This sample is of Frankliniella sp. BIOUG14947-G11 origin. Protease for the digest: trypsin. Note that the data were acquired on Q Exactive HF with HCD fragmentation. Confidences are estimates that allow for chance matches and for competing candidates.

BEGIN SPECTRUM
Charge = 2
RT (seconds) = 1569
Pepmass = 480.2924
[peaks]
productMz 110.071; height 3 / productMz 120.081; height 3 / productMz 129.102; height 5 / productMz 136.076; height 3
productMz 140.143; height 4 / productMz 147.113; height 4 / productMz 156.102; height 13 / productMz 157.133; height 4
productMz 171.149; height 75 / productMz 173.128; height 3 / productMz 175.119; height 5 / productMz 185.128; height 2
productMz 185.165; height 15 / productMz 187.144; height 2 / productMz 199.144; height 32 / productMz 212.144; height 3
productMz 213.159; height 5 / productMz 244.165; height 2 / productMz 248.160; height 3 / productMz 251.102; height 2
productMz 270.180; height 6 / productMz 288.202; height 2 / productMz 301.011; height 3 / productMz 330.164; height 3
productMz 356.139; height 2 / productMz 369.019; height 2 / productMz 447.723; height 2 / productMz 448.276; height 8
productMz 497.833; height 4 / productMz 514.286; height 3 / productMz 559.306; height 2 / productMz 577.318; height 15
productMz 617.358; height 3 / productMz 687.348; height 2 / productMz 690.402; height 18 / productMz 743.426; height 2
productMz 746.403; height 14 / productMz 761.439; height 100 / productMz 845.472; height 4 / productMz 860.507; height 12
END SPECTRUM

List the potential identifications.
1. VVALEK(+72.02)TK (prob. 90%)

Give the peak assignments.
147.113 [y1], 248.160 [y2], 448.276 [y3], 577.318 [y4], 690.402 [y5], 761.439 [y6], 860.507 [y7], 199.144 [b2], 270.180 [b3], 129.102 [y1-H2O], 559.306 [y4-H2O], 743.426 [y6-H2O], 171.149 [a2], 157.133 [internal-AL-CO], 185.128 [internal-AL], 330.164 [internal-EK(+72.02)], 514.286 [internal-ALEK(+72.02)]

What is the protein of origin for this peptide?
Myosin heavy chain, muscle isoform X5 (LOC113201709, A0A9C6XQK9, Frankliniella occidentalis), residues 1417 to 1424 (shared; other genes: 1).

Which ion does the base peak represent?
Peak m/z 761.439 -> y6: the last 6 residues (ALEKTK), charge 1+.

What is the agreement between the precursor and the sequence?
Calculated m/z: 480.2922; error: +0.4 ppm.

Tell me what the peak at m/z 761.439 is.
m/z 761.439, ion y6, the last 6 residues (ALEKTK), charge 1+.